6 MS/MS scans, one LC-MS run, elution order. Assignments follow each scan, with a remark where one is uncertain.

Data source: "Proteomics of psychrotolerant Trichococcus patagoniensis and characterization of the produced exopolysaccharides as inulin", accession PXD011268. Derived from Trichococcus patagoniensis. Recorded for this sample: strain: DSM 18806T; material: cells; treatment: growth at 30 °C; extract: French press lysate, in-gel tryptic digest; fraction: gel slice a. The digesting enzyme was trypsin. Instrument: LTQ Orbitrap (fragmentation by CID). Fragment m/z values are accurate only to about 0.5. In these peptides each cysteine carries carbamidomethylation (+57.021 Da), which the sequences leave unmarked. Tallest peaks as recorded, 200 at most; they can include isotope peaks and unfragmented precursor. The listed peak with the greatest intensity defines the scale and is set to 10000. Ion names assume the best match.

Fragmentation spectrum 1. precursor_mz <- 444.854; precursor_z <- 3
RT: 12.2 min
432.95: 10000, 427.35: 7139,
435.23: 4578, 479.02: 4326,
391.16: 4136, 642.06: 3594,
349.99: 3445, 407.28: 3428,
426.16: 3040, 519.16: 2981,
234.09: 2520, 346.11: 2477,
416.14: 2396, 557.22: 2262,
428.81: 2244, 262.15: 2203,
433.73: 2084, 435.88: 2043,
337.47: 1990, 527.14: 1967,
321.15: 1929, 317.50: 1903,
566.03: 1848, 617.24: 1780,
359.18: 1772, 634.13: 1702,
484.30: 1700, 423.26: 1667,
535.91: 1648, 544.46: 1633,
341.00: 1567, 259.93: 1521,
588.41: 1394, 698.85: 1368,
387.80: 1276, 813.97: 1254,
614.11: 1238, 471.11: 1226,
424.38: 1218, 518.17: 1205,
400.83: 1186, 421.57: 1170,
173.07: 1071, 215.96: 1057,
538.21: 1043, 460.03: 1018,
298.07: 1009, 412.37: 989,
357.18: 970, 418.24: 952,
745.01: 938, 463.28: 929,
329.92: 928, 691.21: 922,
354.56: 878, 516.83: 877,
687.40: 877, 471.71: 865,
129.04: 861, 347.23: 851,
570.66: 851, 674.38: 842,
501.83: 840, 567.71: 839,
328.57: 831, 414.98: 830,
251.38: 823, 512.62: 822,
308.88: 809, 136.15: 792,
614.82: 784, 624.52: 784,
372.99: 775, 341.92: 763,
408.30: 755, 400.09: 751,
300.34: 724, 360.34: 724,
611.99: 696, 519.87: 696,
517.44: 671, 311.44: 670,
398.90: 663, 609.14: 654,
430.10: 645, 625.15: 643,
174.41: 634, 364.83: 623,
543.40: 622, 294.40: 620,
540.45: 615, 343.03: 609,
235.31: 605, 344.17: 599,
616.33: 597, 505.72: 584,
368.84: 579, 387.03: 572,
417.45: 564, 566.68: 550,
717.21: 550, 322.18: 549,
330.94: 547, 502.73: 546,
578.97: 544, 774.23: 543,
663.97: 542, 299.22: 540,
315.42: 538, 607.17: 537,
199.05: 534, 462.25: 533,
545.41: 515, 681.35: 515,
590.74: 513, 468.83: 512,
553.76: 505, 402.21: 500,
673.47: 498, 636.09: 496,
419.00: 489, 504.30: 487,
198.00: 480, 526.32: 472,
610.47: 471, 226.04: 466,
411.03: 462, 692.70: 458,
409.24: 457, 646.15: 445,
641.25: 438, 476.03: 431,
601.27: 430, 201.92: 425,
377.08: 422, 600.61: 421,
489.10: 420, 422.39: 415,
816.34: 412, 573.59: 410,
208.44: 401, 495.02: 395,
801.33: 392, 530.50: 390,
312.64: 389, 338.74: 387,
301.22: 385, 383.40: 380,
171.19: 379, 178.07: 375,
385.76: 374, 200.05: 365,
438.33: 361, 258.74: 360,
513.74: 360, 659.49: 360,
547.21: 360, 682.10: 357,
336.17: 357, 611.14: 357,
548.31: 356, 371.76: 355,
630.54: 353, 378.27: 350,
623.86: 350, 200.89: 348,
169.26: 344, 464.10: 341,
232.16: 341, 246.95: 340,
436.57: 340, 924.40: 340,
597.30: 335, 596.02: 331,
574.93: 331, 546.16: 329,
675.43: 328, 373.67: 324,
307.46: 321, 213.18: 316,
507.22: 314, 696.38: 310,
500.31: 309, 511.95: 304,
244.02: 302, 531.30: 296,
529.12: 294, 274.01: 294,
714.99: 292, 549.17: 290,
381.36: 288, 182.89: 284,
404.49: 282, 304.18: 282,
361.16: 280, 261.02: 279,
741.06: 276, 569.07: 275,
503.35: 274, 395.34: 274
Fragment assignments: 262.15 y2 +SR, 391.16 y3 +E, 519.16 y4 +Q, 634.13 y5 +D, 317.50 y5++, 691.21 y6 +G, 346.11 y6++, 427.35 y7++ +Y, 479.02 b4, 642.06 b5 +Y, 349.99 b6++ +G, 407.28 b7++ +D, 471.71 b8++ +Q
Suggested sequence: NSYNYGDQESR
Estimated confidence: 99%

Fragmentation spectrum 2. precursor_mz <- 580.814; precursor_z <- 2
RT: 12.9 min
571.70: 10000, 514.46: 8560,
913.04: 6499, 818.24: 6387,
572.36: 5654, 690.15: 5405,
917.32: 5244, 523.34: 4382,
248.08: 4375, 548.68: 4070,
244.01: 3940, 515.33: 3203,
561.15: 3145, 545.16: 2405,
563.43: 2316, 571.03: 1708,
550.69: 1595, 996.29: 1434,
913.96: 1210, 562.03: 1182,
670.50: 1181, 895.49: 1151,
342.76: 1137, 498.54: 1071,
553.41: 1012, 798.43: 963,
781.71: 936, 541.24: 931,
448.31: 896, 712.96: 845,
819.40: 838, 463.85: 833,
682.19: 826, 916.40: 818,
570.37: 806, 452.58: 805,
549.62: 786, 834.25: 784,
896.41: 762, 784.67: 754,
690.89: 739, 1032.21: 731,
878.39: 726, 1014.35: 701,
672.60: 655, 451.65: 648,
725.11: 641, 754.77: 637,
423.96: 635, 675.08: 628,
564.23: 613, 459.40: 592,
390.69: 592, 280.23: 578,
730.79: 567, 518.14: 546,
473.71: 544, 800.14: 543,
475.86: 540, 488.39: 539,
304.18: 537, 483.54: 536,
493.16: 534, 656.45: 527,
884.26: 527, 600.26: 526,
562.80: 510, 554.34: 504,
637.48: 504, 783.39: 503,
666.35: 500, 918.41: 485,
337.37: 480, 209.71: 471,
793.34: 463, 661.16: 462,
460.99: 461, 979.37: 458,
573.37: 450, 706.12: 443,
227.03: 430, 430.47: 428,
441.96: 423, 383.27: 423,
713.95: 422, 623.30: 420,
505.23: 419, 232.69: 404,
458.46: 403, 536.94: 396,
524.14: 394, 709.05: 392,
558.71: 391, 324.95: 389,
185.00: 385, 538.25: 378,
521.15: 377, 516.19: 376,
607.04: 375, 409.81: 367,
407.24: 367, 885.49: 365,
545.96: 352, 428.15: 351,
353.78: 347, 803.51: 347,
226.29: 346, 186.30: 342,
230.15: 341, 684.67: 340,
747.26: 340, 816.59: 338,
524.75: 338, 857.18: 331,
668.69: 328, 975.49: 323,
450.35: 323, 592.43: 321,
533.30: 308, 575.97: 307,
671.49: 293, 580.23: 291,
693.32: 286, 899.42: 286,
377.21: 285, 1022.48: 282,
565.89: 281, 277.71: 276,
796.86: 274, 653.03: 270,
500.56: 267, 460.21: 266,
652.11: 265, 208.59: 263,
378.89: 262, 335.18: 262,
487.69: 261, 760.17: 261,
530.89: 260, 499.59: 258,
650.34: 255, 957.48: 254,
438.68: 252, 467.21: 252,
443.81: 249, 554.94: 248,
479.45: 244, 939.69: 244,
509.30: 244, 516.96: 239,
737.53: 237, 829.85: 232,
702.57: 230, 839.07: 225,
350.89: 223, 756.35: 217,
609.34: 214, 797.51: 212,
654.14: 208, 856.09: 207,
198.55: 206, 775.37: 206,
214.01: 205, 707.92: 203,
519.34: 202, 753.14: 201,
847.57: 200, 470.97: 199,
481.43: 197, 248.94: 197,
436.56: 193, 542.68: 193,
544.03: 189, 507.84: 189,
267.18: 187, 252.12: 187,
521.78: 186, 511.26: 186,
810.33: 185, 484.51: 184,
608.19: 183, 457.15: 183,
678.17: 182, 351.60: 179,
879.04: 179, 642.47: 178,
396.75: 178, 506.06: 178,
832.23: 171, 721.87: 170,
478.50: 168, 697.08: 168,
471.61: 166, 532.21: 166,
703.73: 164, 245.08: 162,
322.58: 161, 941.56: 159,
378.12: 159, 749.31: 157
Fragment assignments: 248.08 y2 +TK, 561.15 y5 +IAE, 690.15 y6 +E, 818.24 y7 +K, 917.32 y8 +V, 523.34 y9++ +Q, 244.01 b2 +DQ, 342.76 b3 +V, 712.96 b6 +KEI, 913.04 b8 +AE, 1014.35 b9 +T, 324.95 b3-H2O, 996.29 b9-H2O, 571.70 precursor-H2O++, 562.03 y5 isotope, 713.95 b6 isotope, 819.40 y7 isotope, 913.96 b8 isotope, 918.41 y8 isotope
Suggested sequence: DQVKEIAETK
Estimated confidence: 99%

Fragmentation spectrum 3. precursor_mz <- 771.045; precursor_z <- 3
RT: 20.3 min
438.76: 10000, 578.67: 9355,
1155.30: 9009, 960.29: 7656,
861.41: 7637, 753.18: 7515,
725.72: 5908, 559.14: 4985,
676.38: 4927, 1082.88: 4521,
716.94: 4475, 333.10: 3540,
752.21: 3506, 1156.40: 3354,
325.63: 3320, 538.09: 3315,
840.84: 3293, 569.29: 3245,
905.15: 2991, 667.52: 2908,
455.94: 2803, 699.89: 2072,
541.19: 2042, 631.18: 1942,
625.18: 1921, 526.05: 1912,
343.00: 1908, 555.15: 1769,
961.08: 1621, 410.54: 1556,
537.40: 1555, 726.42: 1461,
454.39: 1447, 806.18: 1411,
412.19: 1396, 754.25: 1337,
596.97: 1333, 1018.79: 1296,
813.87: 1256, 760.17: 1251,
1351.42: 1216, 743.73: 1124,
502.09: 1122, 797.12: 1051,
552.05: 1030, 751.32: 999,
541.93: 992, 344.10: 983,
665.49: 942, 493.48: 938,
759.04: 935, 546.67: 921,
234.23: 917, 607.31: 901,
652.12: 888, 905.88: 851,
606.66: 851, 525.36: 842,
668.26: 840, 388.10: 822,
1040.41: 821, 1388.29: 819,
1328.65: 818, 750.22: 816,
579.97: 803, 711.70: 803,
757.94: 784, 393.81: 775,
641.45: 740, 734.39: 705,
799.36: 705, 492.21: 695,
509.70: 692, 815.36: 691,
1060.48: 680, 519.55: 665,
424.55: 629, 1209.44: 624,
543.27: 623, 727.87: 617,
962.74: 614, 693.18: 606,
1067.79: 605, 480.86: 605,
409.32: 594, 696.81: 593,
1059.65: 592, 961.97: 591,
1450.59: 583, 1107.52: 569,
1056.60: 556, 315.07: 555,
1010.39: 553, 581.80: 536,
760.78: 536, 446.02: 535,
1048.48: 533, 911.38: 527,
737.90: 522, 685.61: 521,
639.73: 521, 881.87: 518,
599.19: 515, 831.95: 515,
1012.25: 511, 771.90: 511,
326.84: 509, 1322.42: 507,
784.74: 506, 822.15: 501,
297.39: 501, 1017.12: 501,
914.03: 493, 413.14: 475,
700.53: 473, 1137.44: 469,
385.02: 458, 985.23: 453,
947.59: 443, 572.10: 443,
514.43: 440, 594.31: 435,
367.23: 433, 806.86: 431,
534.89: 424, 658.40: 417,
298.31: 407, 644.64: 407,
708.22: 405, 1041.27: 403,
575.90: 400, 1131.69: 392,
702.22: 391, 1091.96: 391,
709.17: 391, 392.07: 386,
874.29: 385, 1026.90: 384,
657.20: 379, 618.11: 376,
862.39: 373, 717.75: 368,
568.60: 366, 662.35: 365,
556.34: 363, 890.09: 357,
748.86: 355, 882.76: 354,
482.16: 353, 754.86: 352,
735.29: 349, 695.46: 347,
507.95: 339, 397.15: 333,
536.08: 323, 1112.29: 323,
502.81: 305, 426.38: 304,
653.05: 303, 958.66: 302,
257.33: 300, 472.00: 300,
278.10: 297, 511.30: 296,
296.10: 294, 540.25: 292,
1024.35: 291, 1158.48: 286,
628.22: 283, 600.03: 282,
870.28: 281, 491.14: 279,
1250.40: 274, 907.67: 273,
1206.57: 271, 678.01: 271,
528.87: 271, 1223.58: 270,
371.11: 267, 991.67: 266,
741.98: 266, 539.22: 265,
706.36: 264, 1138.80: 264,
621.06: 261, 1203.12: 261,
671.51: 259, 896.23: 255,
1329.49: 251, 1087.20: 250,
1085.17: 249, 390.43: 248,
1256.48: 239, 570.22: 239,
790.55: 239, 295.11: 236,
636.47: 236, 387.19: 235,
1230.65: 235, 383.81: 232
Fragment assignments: 388.10 y3 +IQK, 631.18 y5 +QD, 760.17 y6 +E, 861.41 y7 +T, 960.29 y8 +V, 578.67 y10++ +PV, 806.18 y15++, 502.09 b4, 599.19 b5 +P, 797.12 b7 +TP, 1040.41 b10 +ADG, 1155.30 b11 +D, 1351.42 b13 +PV, 676.38 b13++, 1450.59 b14 +V, 725.72 b14++, 840.84 b16++ +TE, 1018.79 b19++ +QDI, 1082.88 b20++ +Q, 569.29 b11-H2O++, 905.15 y17++ or b17++, 862.39 y7 isotope, 1041.27 b10 isotope
Suggested sequence: MKQNPTPADGDPVVTEQDIQK
Estimated confidence: 99%

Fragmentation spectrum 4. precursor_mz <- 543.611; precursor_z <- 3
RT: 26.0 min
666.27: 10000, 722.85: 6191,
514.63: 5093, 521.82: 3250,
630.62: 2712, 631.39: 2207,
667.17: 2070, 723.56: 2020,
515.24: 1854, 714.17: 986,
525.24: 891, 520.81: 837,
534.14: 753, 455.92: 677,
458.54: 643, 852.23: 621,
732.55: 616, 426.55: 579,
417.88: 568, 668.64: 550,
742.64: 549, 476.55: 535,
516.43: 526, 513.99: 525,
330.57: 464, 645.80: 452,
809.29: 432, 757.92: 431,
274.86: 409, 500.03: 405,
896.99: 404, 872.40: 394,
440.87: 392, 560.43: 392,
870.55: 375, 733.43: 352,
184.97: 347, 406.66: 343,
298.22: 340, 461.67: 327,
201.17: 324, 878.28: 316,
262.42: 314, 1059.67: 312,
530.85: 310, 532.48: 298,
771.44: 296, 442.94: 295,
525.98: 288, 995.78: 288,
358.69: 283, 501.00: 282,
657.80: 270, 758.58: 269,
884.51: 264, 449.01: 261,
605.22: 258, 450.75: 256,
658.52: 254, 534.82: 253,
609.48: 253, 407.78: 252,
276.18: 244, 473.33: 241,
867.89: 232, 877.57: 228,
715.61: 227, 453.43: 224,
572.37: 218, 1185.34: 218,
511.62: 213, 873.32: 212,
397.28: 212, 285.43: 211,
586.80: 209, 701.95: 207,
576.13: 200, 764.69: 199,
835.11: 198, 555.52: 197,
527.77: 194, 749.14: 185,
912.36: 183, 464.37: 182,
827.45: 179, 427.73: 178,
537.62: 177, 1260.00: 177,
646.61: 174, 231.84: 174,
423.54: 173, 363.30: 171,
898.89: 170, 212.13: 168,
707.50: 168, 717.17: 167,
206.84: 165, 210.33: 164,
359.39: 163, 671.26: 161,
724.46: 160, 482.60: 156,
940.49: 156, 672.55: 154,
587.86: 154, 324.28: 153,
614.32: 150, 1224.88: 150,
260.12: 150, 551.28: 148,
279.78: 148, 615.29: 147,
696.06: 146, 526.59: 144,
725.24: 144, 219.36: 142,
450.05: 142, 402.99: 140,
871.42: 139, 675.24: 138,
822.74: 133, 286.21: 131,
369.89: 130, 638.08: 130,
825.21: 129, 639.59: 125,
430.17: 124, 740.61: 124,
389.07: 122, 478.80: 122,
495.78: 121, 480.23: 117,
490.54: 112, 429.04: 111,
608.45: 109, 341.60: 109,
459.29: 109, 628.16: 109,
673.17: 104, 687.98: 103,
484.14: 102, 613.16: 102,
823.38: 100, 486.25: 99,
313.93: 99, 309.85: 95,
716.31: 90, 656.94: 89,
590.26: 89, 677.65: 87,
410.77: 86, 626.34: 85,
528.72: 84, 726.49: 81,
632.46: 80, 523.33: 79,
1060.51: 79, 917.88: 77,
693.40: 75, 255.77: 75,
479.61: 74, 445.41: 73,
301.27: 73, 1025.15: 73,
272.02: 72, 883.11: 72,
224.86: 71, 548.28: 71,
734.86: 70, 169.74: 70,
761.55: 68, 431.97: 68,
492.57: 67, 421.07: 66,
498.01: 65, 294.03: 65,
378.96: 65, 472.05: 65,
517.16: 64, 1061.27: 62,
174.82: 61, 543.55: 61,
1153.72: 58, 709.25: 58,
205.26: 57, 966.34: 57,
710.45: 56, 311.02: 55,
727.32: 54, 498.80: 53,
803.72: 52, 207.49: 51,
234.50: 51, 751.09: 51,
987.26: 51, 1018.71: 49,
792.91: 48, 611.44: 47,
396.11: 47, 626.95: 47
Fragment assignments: 276.18 y2 +EK, 605.22 y6, 530.85 y9++ +YYE, 630.62 y11++ +SL, 666.27 y12++ +A, 722.85 y13++ +I, 771.44 y14++ +P, 514.63 y14+++, 298.22 b3 +SPI, 521.82 y9-H2O++
Suggested sequence: SPIASLYYEGSKGEK
Estimated confidence: 99%

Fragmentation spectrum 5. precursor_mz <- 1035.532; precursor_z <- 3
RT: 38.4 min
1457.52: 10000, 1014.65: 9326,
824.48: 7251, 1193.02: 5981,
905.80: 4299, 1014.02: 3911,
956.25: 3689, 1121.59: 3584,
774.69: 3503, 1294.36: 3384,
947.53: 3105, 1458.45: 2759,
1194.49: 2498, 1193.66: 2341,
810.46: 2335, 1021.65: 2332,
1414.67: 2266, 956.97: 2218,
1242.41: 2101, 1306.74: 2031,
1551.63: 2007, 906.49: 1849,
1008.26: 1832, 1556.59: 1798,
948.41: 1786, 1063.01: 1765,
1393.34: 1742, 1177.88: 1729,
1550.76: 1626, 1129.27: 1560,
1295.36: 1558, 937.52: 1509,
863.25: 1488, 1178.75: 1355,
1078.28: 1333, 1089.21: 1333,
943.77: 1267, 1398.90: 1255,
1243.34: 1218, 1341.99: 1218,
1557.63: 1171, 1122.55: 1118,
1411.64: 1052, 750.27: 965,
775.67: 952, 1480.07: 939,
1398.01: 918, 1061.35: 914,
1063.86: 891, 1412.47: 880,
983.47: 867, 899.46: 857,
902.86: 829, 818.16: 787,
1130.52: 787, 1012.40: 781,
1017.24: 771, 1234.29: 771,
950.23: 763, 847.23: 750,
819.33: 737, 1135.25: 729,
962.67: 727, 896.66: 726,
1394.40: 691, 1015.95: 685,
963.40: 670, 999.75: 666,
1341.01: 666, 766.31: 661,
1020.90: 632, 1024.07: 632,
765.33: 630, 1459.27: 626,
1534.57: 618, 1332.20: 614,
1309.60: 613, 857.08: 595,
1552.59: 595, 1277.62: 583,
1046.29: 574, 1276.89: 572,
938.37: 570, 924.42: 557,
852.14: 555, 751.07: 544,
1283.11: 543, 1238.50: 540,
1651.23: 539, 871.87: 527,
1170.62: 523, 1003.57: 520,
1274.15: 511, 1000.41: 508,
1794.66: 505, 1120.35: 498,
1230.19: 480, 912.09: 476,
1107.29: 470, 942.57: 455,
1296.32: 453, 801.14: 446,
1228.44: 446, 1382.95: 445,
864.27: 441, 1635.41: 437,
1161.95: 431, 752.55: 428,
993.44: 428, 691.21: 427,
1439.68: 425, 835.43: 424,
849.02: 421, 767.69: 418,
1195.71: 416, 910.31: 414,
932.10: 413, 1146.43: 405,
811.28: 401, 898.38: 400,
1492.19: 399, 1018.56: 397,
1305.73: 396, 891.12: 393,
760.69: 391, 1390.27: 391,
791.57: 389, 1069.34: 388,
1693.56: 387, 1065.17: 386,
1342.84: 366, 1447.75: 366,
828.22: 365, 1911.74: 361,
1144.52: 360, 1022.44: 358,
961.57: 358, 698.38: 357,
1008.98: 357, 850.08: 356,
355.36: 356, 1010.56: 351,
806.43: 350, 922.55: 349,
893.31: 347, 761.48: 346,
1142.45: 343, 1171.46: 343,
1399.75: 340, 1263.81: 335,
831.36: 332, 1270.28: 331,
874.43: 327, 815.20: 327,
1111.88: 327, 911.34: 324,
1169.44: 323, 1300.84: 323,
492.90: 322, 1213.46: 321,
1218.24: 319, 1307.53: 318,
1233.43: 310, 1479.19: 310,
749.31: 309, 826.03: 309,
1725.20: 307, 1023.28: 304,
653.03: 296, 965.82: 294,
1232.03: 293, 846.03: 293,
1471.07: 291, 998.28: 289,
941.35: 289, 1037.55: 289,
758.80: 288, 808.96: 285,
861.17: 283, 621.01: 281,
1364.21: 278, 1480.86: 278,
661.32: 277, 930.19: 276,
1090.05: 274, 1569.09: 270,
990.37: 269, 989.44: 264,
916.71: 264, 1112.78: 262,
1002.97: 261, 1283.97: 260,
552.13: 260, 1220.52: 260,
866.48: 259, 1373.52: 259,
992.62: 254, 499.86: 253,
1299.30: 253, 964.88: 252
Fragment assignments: 552.13 y4, 765.33 y6 +NV, 983.47 y8 +M[Oxidation]A, 1193.66 y10 +PI, 1294.36 y11 +T, 1457.52 y12 +Y, 1556.59 y13 +V, 1021.65 y17++, 1121.59 y19++ +SL, 1177.88 y20++ +I, 1242.41 y21++ +E, 1306.74 y22++ +K, 1414.67 y24++ +TD, 750.27 b6, 863.25 b7 +I, 950.23 b8 +S, 1120.35 b10 +LG, 1411.64 b12 +YQ, 774.69 b13++ +H, 824.48 b14++ +V, 905.80 b15++ +Y, 1911.74 b16 +T, 956.25 b16++, 1061.35 b18++ +PI, 1341.99 b23++, 1398.01 b24++ +L, 1480.07 b25++ +Y, 947.53 b16-H2O++, 1078.28 y18++ or y9-H2O, 751.07 b6 isotope, 864.27 b7 isotope, 1295.36 y11 isotope, 1412.47 b12 isotope, 1458.45 y12 isotope, 1557.63 y13 isotope
Suggested sequence: YITDKEISLGYQHVYTPIM[Oxidation]ANVELYK
Estimated confidence: 99%

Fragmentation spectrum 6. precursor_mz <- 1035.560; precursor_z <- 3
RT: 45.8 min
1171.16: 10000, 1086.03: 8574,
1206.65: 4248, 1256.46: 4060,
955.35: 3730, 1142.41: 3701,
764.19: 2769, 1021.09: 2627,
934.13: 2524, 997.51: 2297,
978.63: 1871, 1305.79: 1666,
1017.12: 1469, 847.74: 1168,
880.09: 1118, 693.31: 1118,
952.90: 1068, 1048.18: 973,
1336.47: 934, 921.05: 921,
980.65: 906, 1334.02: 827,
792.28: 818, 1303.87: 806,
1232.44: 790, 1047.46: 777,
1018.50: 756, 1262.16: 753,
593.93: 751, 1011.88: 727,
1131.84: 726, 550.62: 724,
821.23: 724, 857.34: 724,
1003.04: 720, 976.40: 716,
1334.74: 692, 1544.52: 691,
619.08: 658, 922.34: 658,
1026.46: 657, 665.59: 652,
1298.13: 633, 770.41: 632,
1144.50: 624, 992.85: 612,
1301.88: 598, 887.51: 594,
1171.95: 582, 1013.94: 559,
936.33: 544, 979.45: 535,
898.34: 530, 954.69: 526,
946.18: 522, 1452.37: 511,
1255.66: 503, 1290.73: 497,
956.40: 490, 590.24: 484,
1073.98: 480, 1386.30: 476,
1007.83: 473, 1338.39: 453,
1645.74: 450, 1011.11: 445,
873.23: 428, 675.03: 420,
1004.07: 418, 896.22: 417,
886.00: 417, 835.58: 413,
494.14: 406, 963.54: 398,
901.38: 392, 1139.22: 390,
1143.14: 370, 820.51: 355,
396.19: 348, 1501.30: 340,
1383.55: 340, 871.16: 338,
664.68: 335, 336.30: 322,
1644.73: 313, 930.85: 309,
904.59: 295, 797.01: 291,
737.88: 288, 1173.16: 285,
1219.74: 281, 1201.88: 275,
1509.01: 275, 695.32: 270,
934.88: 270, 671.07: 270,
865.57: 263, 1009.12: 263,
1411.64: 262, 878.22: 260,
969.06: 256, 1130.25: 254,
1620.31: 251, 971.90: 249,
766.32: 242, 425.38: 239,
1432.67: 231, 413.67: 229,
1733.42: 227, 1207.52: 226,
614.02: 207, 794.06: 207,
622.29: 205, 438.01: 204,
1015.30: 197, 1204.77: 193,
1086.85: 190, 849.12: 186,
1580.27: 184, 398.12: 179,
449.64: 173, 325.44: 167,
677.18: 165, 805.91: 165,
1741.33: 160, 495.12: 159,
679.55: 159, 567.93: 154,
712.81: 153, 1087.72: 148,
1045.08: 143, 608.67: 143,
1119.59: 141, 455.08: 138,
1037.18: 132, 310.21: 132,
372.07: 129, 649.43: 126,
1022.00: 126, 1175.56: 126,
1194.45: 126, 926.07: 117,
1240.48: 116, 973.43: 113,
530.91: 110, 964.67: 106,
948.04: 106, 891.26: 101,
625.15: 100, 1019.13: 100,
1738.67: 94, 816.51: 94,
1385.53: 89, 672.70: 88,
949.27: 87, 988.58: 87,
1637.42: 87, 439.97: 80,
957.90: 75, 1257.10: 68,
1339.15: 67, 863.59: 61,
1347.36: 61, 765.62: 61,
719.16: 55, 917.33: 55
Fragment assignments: 1644.73 y14, 980.65 y17++ +TTN, 1086.03 y19++ +IP, 1142.41 y20++ +I, 1171.16 y21++ +G, 1206.65 y22++ +A, 1256.46 y23++ +V, 1305.79 y24++ +V, 1383.55 y26++ +VG, 955.35 y27+++ +P, 978.63 y28+++ +A, 693.31 b8, 764.19 b9 +A, 934.13 b11 +GI, 1047.46 b12 +I, 1144.50 b13 +P, 880.09 y15++ or y7-NH3, 1334.02 y25++ or b27++
Suggested sequence: VAAPVGVVAGIIPTTNPTSTTIFKAM[Oxidation]ICMK
Estimated confidence: 55%
Alternative assignments: VAAPVGVVAGIIPTTNPTSTTIFKAMICM[Oxidation]K, probability 35%